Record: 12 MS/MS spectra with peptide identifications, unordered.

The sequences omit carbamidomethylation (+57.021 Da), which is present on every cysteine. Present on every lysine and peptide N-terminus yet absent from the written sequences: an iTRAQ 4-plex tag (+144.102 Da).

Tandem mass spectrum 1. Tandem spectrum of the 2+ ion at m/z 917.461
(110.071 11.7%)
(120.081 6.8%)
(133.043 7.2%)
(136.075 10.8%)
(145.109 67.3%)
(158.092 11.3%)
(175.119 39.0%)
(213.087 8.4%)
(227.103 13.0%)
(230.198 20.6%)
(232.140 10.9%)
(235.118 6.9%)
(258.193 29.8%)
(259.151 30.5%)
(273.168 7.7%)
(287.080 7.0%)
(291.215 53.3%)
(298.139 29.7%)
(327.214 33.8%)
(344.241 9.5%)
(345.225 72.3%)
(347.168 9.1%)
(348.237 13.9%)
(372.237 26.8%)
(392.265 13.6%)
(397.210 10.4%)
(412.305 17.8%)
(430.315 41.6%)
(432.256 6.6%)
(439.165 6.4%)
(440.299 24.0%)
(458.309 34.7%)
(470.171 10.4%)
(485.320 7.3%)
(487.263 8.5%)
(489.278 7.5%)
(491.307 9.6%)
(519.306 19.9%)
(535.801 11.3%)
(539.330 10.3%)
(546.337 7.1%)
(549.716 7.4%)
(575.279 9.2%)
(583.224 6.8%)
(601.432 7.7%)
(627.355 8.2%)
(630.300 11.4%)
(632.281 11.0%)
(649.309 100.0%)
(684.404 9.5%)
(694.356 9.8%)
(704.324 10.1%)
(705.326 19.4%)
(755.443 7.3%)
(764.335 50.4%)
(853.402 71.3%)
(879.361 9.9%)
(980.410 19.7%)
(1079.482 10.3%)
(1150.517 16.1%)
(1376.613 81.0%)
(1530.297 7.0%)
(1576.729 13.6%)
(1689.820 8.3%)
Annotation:
- 175.119: y1+ +R
- 232.140: y2+ +G
- 432.256: y4+ +SL
- 489.278: y5+ +G
- 649.309: y6+ +C
- 764.335: y7+ +D
- 879.361: y8+ +D
- 980.410: y9+ +T
- 1079.482: y10+ +V
- 1150.517: y11+ +A
- 1376.613: y13+ +PE
- 1576.729: y15+ +SL
- 258.193: b1+ +L
- 345.225: b2+ +S
- 458.309: b3+ +L
- 684.404: b5+ +PE
- 755.443: b6+ +A
- 158.092: y1-NH3+
- 632.281: y6-NH3+
- 327.214: b2-H2O+
- 440.299: b3-H2O+
- 230.198: a1+
- 430.315: a3+
- 227.103: internal PE
- 298.139: internal PEA
- 397.210: internal PEAV
- 133.043: imm(C(cam))
- 145.109: tag ion
Peptide candidates:
* LSLPEAVTDDCGSLGR [95%]

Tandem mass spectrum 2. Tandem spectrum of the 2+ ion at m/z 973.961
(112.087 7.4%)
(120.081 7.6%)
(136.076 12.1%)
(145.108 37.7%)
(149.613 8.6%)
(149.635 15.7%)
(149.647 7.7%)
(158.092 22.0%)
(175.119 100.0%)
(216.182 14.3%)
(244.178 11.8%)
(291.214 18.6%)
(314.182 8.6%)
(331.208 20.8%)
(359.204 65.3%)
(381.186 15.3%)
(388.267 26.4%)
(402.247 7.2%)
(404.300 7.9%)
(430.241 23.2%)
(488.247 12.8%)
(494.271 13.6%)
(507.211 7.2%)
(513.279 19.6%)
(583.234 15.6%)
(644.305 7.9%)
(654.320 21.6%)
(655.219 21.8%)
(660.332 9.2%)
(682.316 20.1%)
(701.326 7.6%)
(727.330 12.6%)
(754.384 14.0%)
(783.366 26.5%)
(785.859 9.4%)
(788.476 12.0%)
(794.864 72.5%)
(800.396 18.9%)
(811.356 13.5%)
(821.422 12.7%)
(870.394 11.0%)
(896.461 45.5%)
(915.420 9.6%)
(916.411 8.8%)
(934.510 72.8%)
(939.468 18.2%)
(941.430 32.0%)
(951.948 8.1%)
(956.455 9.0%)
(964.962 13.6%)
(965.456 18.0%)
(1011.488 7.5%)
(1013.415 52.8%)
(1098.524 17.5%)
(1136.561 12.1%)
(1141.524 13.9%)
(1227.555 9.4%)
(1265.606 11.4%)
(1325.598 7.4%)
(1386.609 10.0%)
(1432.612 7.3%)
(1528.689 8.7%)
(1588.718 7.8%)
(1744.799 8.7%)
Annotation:
- 175.119: y1+ +R
- 331.208: y3+ +GV
- 494.271: y4+ +Y
- 821.422: y7+ +AQQ
- 934.510: y8+ +L
- 1136.561: y10+ +SD
- 1265.606: y11+ +E
- 1588.718: y14+ +ATE[+21.9819]
- 794.864: y14++
- 244.178: b1+ +V
- 359.204: b2+ +D
- 430.241: b3+ +A
- 682.316: b5+ +TE[+21.9819]
- 811.356: b6+ +E
- 1013.415: b8+ +SD
- 1325.598: b11+ +LAQ
- 158.092: y1-NH3+
- 314.182: y3-NH3+
- 785.859: y14-H2O++
- 513.279: b4-H2O+
- 216.182: a1+
- 402.247: a3+
- 654.320: a5+
- 783.366: a6+
- 964.962: prec-H2O++
- 965.456: prec-NH3++
- 112.087: imm(R-NH3)
- 136.076: imm(Y)
- 145.108: tag ion
Peptide candidates:
* VDATEESDLAQQYGVR and a sodium ion in place of a proton (+21.982 Da), position not fixed by the fragments [90%]

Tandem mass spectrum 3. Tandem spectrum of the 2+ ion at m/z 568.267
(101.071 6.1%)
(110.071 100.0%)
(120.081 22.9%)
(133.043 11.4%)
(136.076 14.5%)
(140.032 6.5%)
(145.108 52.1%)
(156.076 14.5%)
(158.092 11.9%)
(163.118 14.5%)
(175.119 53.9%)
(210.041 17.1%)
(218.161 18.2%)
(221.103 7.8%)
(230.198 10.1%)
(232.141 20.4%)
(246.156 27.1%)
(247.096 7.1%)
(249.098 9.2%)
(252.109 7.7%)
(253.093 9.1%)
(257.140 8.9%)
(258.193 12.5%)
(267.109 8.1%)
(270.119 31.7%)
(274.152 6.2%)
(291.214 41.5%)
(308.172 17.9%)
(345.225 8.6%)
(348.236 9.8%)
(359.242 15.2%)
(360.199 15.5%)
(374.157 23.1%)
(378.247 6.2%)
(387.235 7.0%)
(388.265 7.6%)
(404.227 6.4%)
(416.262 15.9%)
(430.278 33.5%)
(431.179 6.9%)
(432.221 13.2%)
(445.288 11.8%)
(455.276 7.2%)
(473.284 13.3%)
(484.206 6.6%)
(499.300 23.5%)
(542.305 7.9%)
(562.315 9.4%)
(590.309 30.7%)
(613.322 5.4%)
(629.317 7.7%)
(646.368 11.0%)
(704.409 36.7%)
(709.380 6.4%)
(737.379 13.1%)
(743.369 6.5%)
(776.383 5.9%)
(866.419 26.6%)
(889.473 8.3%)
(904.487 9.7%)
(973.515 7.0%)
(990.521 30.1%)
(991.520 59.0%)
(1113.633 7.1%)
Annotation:
- 270.119: y2+ +HN
- 246.156: b1+ +T
- 359.242: b2+ +L
- 430.278: b3+ +A
- 590.309: b4+ +C
- 737.379: b5+ +F
- 866.419: b6+ +E
- 252.109: y2-H2O+
- 253.093: y2-NH3+
- 218.161: a1+
- 562.315: a4+
- 709.380: a5+
- 110.071: imm(H)
- 120.081: imm(F)
- 133.043: imm(C(cam))
- 145.108: tag ion
Peptide candidates:
* TLACFEHN [99%]

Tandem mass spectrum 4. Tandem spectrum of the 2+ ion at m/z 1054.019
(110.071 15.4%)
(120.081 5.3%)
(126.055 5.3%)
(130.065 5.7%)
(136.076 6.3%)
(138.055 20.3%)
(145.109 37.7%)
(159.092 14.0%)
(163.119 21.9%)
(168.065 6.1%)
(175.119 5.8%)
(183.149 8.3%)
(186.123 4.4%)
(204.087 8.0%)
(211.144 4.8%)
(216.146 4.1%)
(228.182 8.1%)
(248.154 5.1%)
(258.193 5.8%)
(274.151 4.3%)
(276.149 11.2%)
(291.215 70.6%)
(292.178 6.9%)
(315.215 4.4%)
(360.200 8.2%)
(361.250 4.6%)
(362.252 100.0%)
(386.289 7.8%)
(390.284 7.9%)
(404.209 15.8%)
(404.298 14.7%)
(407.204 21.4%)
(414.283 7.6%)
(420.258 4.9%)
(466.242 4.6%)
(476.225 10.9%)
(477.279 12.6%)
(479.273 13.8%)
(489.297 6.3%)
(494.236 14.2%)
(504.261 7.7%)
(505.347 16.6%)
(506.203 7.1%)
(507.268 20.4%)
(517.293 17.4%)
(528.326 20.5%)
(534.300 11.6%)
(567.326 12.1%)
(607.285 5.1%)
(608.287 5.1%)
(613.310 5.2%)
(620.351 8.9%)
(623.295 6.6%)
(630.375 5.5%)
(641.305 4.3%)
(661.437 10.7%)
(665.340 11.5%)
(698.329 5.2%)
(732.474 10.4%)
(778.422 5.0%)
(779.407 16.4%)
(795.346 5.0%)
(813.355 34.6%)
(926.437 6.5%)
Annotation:
- 291.215: y1+ +K
- 420.258: y2+ +E
- 567.326: y3+ +F
- 779.407: y5+ +PD
- 276.149: b1+ +M
- 404.209: b2+ +Q
- 517.293: b3+ +L
- 630.375: b4+ +I
- 248.154: a1+
- 489.297: a3+
- 120.081: imm(F)
- 136.076: imm(Y)
- 145.109: tag ion
Peptide candidates:
* MQLIM[+15.9949]LCYNPDFEK with an M+1 precursor [98%]

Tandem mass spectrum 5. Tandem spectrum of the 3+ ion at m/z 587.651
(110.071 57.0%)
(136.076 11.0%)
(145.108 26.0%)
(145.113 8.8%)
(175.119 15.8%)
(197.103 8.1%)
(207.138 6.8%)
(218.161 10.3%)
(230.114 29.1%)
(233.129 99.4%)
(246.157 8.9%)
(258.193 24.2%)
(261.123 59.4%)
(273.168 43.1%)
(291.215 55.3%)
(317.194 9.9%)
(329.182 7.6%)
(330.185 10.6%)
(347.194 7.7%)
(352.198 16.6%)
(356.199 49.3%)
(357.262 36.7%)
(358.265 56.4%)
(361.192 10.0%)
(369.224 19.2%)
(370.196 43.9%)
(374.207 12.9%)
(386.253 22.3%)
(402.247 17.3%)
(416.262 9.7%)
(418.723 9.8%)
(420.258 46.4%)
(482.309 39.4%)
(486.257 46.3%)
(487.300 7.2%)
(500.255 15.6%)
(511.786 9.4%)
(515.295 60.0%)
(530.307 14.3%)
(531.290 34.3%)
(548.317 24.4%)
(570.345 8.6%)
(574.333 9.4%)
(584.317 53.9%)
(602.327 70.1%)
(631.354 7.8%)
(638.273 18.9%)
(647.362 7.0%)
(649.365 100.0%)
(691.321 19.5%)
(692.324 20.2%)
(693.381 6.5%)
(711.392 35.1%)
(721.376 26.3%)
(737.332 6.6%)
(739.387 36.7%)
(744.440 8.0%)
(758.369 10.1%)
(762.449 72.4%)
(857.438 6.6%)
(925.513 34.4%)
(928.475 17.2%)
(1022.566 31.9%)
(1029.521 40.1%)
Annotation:
- 291.215: y1+ +K
- 420.258: y2+ +E
- 548.317: y3+ +Q
- 649.365: y4+ +T
- 762.449: y5+ +L
- 925.513: y6+ +Y
- 1022.566: y7+ +P
- 511.786: y7++
- 273.168: b1+ +Q
- 386.253: b2+ +I
- 515.295: b3+ +E
- 602.327: b4+ +S
- 739.387: b5+ +H
- 370.196: b5++
- 418.723: b6++ +P
- 500.255: b7++ +Y
- 402.247: y2-H2O+
- 530.307: y3-H2O+
- 531.290: y3-NH3+
- 631.354: y4-H2O+
- 744.440: y5-H2O+
- 369.224: b2-NH3+
- 584.317: b4-H2O+
- 721.376: b5-H2O+
- 361.192: b5-H2O++
- 487.300: a3+
- 574.333: a4+
- 711.392: a5+
- 230.114: internal TQ
- 233.129: internal PY-CO
- 261.123: internal PY
- 374.207: internal PYL
- 110.071: imm(H)
- 136.076: imm(Y)
- 145.108: tag ion
Peptide candidates:
* QIESHPYLTQEK [99%]

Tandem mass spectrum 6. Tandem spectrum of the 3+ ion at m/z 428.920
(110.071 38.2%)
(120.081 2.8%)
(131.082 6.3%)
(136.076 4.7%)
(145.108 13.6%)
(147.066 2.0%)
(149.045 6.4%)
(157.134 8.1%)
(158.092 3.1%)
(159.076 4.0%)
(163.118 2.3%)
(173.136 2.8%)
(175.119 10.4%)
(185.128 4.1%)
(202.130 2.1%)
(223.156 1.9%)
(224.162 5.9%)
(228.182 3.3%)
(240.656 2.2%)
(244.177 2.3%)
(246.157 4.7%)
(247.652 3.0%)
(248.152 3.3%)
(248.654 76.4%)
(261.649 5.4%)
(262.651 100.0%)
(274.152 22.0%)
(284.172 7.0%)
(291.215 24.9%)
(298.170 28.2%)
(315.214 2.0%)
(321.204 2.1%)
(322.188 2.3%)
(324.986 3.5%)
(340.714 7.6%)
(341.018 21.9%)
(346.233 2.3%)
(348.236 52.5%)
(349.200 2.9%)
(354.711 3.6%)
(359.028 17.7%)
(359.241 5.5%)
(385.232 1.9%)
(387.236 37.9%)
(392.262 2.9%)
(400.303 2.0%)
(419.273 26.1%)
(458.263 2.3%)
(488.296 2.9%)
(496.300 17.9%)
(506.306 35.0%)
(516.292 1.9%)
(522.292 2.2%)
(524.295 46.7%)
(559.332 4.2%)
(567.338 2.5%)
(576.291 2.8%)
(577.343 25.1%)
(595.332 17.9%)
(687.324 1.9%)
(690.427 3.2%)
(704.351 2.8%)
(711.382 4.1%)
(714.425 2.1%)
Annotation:
- 291.215: y1+ +K
- 348.236: y2+ +G
- 419.273: y3+ +A
- 506.306: y4+ +S
- 577.343: y5+ +A
- 690.427: y6+ +L
- 274.152: b1+ +E
- 387.236: b2+ +I
- 524.295: b3+ +H
- 262.651: b3++
- 595.332: b4+ +A
- 298.170: b4++
- 354.711: b5++ +L
- 488.296: y4-H2O+
- 559.332: y5-H2O+
- 246.157: a1+
- 359.241: a2+
- 496.300: a3+
- 567.338: a4+
- 131.082: internal AS-CO
- 157.134: internal AL-CO
- 159.076: internal AS
- 185.128: internal AL
- 322.188: internal IHA
- 110.071: imm(H)
- 145.108: tag ion
Peptide candidates:
* EIHALASAGK [99%]

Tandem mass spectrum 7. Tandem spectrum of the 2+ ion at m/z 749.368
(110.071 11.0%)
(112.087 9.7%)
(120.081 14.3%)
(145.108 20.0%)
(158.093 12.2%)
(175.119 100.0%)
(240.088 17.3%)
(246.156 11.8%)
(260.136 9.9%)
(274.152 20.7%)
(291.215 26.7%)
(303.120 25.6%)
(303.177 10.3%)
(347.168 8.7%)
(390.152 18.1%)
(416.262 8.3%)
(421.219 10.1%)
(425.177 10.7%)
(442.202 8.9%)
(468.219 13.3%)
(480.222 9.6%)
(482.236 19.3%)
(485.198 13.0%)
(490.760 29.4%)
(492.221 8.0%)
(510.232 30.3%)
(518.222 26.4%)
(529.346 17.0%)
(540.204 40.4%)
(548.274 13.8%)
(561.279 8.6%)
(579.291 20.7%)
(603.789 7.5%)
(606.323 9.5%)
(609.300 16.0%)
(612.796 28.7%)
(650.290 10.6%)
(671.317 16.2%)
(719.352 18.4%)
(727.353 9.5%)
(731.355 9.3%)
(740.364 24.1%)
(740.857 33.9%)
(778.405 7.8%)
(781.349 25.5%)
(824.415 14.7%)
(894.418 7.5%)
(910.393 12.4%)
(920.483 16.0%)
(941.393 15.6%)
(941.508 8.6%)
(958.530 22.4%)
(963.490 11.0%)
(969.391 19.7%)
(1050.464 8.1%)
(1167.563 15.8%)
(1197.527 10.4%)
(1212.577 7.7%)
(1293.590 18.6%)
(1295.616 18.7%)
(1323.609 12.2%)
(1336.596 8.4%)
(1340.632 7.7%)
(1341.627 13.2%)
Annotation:
- 175.119: y1+ +R
- 303.177: y2+ +Q
- 416.262: y3+ +L
- 529.346: y4+ +I
- 958.530: y8+
- 612.796: y10++ +E[+21.9819]D
- 274.152: b1+ +E
- 425.177: b2+ +E[+21.9819]
- 540.204: b3+ +D
- 969.391: b7+
- 1323.609: b10+ +ILQ
- 158.093: y1-NH3+
- 941.508: y8-NH3+
- 603.789: y10-H2O++
- 246.156: a1+
- 941.393: a7+
- 1295.616: a10+
- 740.364: prec-H2O++
- 740.857: prec-NH3++
- 112.087: imm(R-NH3)
- 145.108: tag ion
Peptide candidates:
* EEDQATEILQR with a sodium ion in place of a proton (+21.982 Da); the site is not settled [90%]

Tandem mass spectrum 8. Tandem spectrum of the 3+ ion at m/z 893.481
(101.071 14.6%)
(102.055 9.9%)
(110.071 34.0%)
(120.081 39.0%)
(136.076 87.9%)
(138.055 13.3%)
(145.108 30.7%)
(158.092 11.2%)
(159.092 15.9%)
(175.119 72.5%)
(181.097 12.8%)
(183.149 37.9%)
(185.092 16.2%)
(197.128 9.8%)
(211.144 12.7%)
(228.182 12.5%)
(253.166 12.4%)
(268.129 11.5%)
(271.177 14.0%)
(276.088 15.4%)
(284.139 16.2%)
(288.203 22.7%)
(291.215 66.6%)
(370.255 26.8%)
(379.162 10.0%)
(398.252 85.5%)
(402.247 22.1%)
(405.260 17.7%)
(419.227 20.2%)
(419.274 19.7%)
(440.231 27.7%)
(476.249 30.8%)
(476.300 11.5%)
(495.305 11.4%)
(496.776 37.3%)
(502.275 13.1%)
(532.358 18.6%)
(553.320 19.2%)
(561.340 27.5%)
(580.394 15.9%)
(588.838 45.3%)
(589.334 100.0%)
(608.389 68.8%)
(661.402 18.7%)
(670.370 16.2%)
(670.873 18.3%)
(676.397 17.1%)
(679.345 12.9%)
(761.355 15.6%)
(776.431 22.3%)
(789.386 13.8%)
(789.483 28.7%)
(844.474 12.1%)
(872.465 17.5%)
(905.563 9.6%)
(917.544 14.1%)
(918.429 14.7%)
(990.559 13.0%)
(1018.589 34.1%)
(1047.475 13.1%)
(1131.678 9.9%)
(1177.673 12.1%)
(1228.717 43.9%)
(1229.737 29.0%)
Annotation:
- 175.119: y1+ +R
- 288.203: y2+ +I
- 676.397: y6+
- 789.483: y7+ +L
- 917.544: y8+ +Q
- 1018.589: y9+ +T
- 1131.678: y10+ +I
- 1228.717: y11+ +P
- 419.227: b2+ +HH
- 476.249: b3+ +G
- 589.334: b4+ +I
- 872.465: b6+ +PW
- 158.092: y1-NH3+
- 271.177: y2-NH3+
- 561.340: a4+
- 844.474: a6+
- 101.071: imm(Q)
- 102.055: imm(E)
- 110.071: imm(H)
- 136.076: imm(Y)
- 159.092: imm(W)
- 145.108: tag ion
Peptide candidates:
* HHGIPWPSTEYPITQLTSSIIR with an M+1 precursor [99%]

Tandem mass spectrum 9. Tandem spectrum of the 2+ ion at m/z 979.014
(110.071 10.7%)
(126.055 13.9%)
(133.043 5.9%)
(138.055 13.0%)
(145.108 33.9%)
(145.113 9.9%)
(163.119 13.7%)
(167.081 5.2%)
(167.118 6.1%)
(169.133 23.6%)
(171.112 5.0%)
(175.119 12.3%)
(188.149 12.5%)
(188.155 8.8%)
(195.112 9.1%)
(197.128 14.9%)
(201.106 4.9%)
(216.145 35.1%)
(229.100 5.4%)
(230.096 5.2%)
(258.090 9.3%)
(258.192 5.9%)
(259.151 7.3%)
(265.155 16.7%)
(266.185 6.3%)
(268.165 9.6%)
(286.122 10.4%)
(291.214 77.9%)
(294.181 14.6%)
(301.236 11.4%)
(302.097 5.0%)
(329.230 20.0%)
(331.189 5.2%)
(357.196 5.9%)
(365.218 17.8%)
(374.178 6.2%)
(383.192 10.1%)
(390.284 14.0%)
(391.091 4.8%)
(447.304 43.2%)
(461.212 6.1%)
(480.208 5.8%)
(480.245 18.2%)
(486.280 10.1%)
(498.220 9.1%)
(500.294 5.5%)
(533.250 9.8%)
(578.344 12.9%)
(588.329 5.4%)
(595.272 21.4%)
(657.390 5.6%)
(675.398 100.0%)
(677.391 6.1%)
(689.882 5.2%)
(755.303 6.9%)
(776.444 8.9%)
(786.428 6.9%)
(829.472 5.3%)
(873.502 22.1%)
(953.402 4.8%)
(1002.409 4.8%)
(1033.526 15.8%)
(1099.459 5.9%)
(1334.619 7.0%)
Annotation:
- 291.214: y1+ +K
- 390.284: y2+ +V
- 447.304: y3+ +G
- 578.344: y4+ +M
- 675.398: y5+ +P
- 776.444: y6+ +T
- 873.502: y7+ +P
- 1033.526: y8+ +C
- 1334.619: y11+ +ADD
- 216.145: b1+ +A
- 329.230: b2+ +L
- 188.149: a1+
- 301.236: a2+
- 167.118: internal PP-CO
- 169.133: internal PV-CO
- 171.112: internal VA
- 195.112: internal PP
- 197.128: internal PV
- 201.106: internal PM-CO
- 229.100: internal PM
- 230.096: internal CP-CO
- 258.090: internal CP
- 268.165: internal PVA
- 286.122: internal PMG
- 294.181: internal PPV
- 302.097: internal ADD
- 365.218: internal PPVA
- 383.192: internal PVAD
- 391.091: internal DDC
- 480.245: internal PPVAD
- 498.220: internal PVADD
- 595.272: internal PPVADD
- 133.043: imm(C(cam))
- 145.108: tag ion
Peptide candidates:
* ALPPVADDCPTPMGVK with an M+1 precursor [99%]

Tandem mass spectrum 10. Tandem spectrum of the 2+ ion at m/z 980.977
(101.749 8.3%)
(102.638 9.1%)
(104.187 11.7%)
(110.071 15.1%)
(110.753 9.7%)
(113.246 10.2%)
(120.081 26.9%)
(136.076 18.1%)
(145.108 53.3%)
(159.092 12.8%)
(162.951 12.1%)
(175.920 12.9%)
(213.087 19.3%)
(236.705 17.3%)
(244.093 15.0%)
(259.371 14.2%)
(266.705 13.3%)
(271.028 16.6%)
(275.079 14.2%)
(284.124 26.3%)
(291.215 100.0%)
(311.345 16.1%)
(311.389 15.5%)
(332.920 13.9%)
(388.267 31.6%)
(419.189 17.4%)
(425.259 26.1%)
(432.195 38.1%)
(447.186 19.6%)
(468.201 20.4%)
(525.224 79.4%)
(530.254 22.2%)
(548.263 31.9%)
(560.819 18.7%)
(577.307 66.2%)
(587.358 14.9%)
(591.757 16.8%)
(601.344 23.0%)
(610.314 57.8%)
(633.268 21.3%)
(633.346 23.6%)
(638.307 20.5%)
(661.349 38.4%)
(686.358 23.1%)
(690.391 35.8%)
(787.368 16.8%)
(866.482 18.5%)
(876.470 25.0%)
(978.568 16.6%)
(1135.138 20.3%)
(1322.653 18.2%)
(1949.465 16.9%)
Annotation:
- 291.215: y1+ +K
- 577.307: y4+ +GND
- 690.391: y5+ +L
- 876.470: y6+ +W
- 1322.653: y10+
- 468.201: b2+ +YC
- 525.224: b3+ +G
- 638.307: b4+ +L
- 610.314: a4+
- 284.124: internal PGE
- 447.186: internal PGEY
- 633.268: internal PGEYW
- 136.076: imm(Y)
- 159.092: imm(W)
- 145.108: tag ion
Peptide candidates:
* YCGLPGEYWLGNDK with an M+1 precursor [99%]

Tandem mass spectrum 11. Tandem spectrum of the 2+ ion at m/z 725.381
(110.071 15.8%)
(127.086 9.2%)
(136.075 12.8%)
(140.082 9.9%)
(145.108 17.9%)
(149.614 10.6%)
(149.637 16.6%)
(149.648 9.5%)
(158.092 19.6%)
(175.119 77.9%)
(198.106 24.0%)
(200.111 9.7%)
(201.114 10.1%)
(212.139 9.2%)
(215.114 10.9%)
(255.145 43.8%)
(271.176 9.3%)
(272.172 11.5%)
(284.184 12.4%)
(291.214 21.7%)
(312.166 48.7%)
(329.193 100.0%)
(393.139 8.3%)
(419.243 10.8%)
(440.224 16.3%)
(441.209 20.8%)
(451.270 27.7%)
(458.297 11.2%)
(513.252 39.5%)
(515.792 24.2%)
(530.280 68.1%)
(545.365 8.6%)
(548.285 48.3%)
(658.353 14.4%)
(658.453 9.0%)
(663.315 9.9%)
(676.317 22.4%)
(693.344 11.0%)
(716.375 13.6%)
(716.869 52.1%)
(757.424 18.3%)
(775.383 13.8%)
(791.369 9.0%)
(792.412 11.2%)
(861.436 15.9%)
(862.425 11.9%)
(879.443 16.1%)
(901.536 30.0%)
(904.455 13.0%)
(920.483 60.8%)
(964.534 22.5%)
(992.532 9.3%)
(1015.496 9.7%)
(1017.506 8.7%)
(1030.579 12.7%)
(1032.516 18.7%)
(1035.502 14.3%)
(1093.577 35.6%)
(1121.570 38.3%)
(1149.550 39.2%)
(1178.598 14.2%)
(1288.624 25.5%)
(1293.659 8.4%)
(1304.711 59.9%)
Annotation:
- 175.119: y1+ +R
- 272.172: y2+ +P
- 329.193: y3+ +G
- 658.353: y6+ +SLE
- 757.424: y7+ +V
- 920.483: y8+ +Y
- 1035.502: y9+ +D
- 1149.550: y10+ +N
- 530.280: b3+ +RND
- 693.344: b4+ +Y
- 792.412: b5+ +V
- 879.443: b6+ +S
- 440.224: b6++
- 992.532: b7+ +L
- 1121.570: b8+ +E
- 1178.598: b9+ +G
- 158.092: y1-NH3+
- 255.145: y2-NH3+
- 312.166: y3-NH3+
- 441.209: y4-NH3+
- 1017.506: y9-H2O+
- 513.252: b3-NH3+
- 676.317: b4-NH3+
- 775.383: b5-NH3+
- 861.436: b6-H2O+
- 862.425: b6-NH3+
- 964.534: a7+
- 1093.577: a8+
- 716.375: prec-H2O++
- 716.869: prec-NH3++
- 393.139: internal NDY
- 136.075: imm(Y)
- 145.108: tag ion
Peptide candidates:
* RNDYVSLEGPR [99%]

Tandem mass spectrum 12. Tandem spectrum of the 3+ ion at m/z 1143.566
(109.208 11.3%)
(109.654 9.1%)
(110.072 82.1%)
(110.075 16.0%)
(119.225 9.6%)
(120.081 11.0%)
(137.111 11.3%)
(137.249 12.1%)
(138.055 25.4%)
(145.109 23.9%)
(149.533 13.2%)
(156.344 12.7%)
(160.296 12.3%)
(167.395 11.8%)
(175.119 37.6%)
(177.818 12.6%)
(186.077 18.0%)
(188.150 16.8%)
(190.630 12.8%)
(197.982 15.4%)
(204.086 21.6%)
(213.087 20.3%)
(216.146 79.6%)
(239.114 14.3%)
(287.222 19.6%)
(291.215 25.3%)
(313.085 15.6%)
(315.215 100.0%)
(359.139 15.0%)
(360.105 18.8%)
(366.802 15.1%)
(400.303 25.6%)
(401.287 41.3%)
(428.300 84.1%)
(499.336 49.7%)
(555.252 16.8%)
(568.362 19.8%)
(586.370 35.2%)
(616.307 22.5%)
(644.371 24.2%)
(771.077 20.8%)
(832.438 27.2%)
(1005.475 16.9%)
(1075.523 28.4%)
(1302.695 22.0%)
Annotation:
- 175.119: y1+ +R
- 401.287: y3+ +II
- 644.371: y5+ +QD
- 1302.695: y12+
- 216.146: b1+ +A
- 315.215: b2+ +V
- 428.300: b3+ +L
- 499.336: b4+ +A
- 586.370: b5+ +S
- 832.438: b7+ +MD
- 1075.523: b9+ +NE
- 568.362: b5-H2O+
- 188.150: a1+
- 287.222: a2+
- 400.303: a3+
- 213.087: internal PD
- 239.114: internal HT
- 110.072: imm(H)
- 145.109: tag ion
Peptide candidates:
* AVLASMDNENMHTPDIGGQGTTSQAIQDIIR with an M+1 precursor [85%]

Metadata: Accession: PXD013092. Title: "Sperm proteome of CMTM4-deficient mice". Sample: Mus musculus. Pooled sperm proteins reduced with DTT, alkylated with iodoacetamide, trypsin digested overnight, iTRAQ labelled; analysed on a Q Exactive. Sample details: material: sperm; itraq mix: Cmtm4 knockout and wild type. The protease here was trypsin. Instrument | Q Exactive.